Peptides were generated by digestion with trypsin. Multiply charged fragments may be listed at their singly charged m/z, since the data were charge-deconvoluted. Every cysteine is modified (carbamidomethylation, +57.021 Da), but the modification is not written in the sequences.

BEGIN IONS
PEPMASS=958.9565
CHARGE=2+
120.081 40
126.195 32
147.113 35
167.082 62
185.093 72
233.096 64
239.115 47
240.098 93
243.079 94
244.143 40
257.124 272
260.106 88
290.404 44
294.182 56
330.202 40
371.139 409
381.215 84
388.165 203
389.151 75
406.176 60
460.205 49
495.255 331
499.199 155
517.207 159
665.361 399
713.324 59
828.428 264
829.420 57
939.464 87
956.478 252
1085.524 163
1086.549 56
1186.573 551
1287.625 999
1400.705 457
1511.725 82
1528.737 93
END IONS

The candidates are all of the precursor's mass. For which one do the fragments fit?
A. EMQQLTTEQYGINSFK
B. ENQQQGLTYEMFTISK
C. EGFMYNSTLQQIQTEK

A, EMQQLTTEQYGINSFK. Looking at matched b and y ions, we get 13 for A, 1 for B and 1 for C.

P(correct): 99%
Assignments:
  1287.625 y11
  1186.573 y10
  1400.705 y12
  371.139 b3-18
  665.361 y6
  495.255 y4
  257.124 int. QQ
  828.428 y7
  956.478 y8
  388.165 int. MQQ
  1085.524 y9
  517.207 b4
  499.199 b4-18
  243.079 b2-18
  260.106 int. MQ
  939.464 y8-17
  381.215 y3
  1511.725 y13-17
  389.151 b3
  233.096 a2
  713.324 b6-18
  294.182 y2
  460.205 int. TTEQ
  120.081 imm F
  147.113 y1